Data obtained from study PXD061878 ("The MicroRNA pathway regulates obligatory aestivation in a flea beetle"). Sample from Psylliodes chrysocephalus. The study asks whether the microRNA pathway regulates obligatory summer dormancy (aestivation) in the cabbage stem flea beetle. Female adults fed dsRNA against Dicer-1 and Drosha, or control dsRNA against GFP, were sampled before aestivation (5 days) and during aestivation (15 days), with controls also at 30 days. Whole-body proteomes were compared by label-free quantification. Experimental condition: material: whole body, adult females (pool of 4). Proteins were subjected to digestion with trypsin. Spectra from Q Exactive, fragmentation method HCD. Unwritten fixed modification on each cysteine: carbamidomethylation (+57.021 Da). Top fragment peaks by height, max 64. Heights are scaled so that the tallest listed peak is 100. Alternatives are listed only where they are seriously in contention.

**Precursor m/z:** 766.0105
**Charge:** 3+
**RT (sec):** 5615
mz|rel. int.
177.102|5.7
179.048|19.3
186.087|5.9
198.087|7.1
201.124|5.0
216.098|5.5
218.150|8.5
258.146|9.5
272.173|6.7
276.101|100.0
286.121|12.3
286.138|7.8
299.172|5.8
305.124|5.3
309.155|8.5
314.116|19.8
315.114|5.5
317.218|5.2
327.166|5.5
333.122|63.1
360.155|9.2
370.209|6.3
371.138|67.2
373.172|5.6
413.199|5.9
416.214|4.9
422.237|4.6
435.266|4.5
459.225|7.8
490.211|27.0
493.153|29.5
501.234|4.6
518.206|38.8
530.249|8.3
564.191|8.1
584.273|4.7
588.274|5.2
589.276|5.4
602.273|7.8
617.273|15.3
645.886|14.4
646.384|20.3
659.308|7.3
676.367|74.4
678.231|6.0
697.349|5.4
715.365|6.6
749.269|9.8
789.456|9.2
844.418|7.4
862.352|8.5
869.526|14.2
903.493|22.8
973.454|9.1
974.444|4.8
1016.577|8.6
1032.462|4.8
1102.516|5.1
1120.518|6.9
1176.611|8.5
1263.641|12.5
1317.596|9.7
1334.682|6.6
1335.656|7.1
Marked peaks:
179.05 y(1)
198.09 int(GGT-H2O)
216.10 int(GGT)
258.15 a(3)
276.10 y(2)
286.14 b(3)
299.17 int(LAN)
315.11 y(3)-H2O
333.12 y(3)
370.21 int(LANA)
373.17 b(4)
493.15 y(4)
501.23 b(5)
564.19 y(5)
584.27 b(6)-H2O
602.27 b(6)
678.23 y(6)
697.35 b(7)-H2O
715.37 b(7)
749.27 y(7)
844.42 b(8)
862.35 y(8)
973.45 b(9)
1102.52 b(10)-H2O
1120.52 b(10)
1317.60 b(13)-H2O
Sequence: DGISQTLEEFGGTVLANACGPC (almost certain, 99%)
PTMs: only the fixed ones | Elemental formula: C95H150N26O36S2 | Theoretical neutral mass: 2295.0147 Da | Precursor error: -2.2 ppm | Intensity explained: 42% | Cleavages seen: 16 of 21 | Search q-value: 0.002 | Source protein: Aconitate hydratase, mitochondrial (PSYICH_LOCUS15597, A0A9P0GMS2) | Position in protein: 436-457 | Precursor neutral mass: 2295.010 Da | Order not shown by the fragments: D1-I3, G11-V14